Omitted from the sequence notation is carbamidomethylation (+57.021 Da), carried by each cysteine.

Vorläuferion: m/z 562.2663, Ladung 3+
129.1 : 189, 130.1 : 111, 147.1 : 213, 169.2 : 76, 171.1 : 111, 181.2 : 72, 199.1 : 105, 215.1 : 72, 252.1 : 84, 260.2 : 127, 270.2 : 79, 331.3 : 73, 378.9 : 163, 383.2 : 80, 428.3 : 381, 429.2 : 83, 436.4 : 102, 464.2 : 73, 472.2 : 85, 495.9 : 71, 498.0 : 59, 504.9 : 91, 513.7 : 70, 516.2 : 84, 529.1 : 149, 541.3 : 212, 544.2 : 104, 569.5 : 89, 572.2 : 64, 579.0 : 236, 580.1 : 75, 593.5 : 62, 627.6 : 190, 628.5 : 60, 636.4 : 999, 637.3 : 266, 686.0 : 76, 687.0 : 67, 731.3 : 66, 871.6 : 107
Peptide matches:
#1 ESVDS[+79.9663]SEDSKLPALK, probability 80%
#2 ESVDSS[+79.9663]EDSKLPALK, probability 15%
Protein match: GLC7-interacting protein 3 (GIP3, Q03016); Residues: 1024-1038
Peak identities, assuming the first:
129.1 : 189 (y1-H2O), 130.1 : 111 (n/a), 147.1 : 213 (y1), 169.2 : 76 (n/a), 171.1 : 111 (n/a), 181.2 : 72 (n/a), 199.1 : 105 (b2-H2O), 215.1 : 72 (n/a), 252.1 : 84 (n/a), 260.2 : 127 (y2), 270.2 : 79 (n/a), 331.3 : 73 (y3), 378.9 : 163 (y7^2), 383.2 : 80 (n/a), 428.3 : 381 (y4), 429.2 : 83 (y4 M+1), 436.4 : 102 (y8^2), 464.2 : 73 (n/a), 472.2 : 85 (n/a), 495.9 : 71 (n/a), 498.0 : 59 (n/a), 504.9 : 91 (n/a), 513.7 : 70 (n/a), 516.2 : 84 (n/a), 529.1 : 149 (n/a), 541.3 : 212 (y5), 544.2 : 104 (y10^2), 569.5 : 89 (n/a), 572.2 : 64 (n/a), 579.0 : 236 (y11-H3PO4^2), 580.1 : 75 (n/a), 593.5 : 62 (n/a), 627.6 : 190 (y11^2), 628.5 : 60 (n/a), 636.4 : 999 (y12-H3PO4^2), 637.3 : 266 (n/a), 686.0 : 76 (y13-H3PO4^2), 687.0 : 67 (n/a), 731.3 : 66 (n/a), 871.6 : 107 (y8)

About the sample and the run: The biological material was derived from Saccharomyces cerevisiae. Protease used: trypsin. The spectra were recorded on Orbitrap Fusion Lumos. Fragment m/z values are accurate only to about 0.5.